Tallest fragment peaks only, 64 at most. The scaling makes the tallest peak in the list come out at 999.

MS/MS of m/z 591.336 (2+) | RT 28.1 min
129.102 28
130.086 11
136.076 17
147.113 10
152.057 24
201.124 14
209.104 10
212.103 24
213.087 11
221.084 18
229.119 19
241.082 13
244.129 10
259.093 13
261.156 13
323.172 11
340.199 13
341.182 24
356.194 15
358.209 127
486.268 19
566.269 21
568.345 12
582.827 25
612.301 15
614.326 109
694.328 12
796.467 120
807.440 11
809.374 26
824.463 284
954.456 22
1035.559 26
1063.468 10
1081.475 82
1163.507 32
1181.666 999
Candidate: RISEQPLPNK
Posterior probability: 0.99
Calculated monoisotopic mass: 1180.6564 Da | Share of listed intensity explained: 82% | Bond coverage: 6 of 9 | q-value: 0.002 | Source protein: Microtubule organization protein AKNA (AKNA, Q7Z591) | Residues: 1031-1040 | Protein's organism: Homo sapiens | Measured neutral mass: 1180.657 Da
Peaks accounted for: 129.102 -> y1-H2O, 130.086 -> y1-NH3, 147.113 -> y1, 244.129 -> y2-NH3, 261.156 -> y2, 340.199 -> b3-NH3, 341.182 -> y3-NH3, 356.194 -> b6^2+, 358.209 -> y3, 486.268 -> b4, 568.345 -> y5, 582.827 -> parent-NH3^2+, 614.326 -> b5, 796.467 -> a7, 807.440 -> b7-NH3, 824.463 -> b7, 1035.559 -> b9, 1181.666 -> parent

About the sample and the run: Biological source: Homo sapiens. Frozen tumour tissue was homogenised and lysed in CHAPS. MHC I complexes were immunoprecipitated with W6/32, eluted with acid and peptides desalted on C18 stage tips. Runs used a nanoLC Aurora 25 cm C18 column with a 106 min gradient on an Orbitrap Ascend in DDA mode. Sample conditions: material: primary tumor tissue (sigmoid colon); clinical group: colon adenocarcinoma; extract: HLA class I peptides (W6/32 immunoprecipitation). Data were acquired on peptides that had not been treated with a protease. Instrument = Orbitrap Ascend.